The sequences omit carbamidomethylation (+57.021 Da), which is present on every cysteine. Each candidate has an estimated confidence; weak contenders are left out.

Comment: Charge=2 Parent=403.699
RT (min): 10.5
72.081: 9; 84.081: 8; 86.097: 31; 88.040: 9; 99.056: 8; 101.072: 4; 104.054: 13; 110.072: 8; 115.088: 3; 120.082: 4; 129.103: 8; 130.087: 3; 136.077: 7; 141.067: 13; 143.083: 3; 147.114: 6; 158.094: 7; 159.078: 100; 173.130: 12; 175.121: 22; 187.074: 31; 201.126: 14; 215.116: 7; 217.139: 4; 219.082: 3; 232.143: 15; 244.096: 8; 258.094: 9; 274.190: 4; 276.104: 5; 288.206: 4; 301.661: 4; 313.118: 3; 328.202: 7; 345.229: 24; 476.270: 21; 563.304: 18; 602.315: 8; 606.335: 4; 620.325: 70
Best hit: DAGSMLGR
Est. probability: 0.99
Runners-up: -
Molecular formula: C31H55N11O12S | Calculated monoisotopic mass: 805.3752 Da | Bond coverage: 6 of 7 | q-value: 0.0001 | From protein: Multifunctional protein URA2 (URA2, P07259) | Organism: Saccharomyces cerevisiae | Precursor neutral mass: 805.383 Da
Matched peaks:
86.097 imm L/I
88.040 a1
104.054 imm M
158.094 y1-NH3
159.078 a2
175.121 y1
187.074 b2
215.116 y2-NH3
219.082 SM internal
232.143 y2
244.096 b3
258.094 GSM-H2O internal
276.104 GSM internal
301.661 y6-H2O 2+
313.118 b4-H2O
328.202 y3-NH3
345.229 y3
476.270 y4
563.304 y5
602.315 y6-H2O
620.325 y6

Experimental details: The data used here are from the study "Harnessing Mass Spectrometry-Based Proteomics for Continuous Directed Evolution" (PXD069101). The biological material was derived from Saccharomyces cerevisiae. Conditions of this sample: method: nano C18 LC, Orbitrap Fusion DDA, label-free. Cleaved with trypsin. Tandem mass spectra were obtained by HCD.